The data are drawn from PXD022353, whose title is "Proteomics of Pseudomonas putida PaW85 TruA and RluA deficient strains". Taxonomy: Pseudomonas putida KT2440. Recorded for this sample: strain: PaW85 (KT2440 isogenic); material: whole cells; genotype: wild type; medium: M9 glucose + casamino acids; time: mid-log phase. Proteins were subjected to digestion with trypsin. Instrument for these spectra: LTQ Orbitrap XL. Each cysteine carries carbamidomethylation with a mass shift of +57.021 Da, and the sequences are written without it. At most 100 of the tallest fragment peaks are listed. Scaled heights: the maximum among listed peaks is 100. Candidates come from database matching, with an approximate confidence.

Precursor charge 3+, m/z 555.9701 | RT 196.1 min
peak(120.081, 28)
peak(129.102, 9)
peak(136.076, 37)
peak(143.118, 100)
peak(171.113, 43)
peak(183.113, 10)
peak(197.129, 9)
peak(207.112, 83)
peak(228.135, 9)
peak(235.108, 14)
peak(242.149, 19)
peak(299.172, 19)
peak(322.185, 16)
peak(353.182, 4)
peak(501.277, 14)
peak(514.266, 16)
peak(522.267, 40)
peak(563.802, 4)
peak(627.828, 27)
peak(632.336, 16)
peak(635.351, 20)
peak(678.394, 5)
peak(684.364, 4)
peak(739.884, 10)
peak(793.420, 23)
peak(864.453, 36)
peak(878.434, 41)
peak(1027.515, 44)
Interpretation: GLQLGAVYADLDRFK
Est. probability: 0.99
PTMs: none
Theoretical neutral mass: 1664.8886 Da
Precursor mass error: -0.1 ppm
Share of listed intensity explained: 76%
Bonds covered: 8 of 14
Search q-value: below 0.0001
From protein: GAF domain/GGDEF domain protein (PP_2505, Q88JY8)
Residues: 210-224
Taxon: Pseudomonas putida
Peak assignments:
* 678.39 = y5
* 793.42 = y6
* 864.45 = y7
* 1027.52 = y8
* 514.27 = y8++
* 563.80 = y9++
* 627.83 = y11++
* 684.36 = y12++
* 171.11 = b2
* 299.17 = b3
* 129.10 = y1-H2O
* 739.88 = y13-NH3++
* 143.12 = a2
* 207.11 = int. YA-CO
* 228.14 = int. GAV
* 235.11 = int. YA
* 242.15 = int. LQ
* 120.08 = F immonium
* 136.08 = Y immonium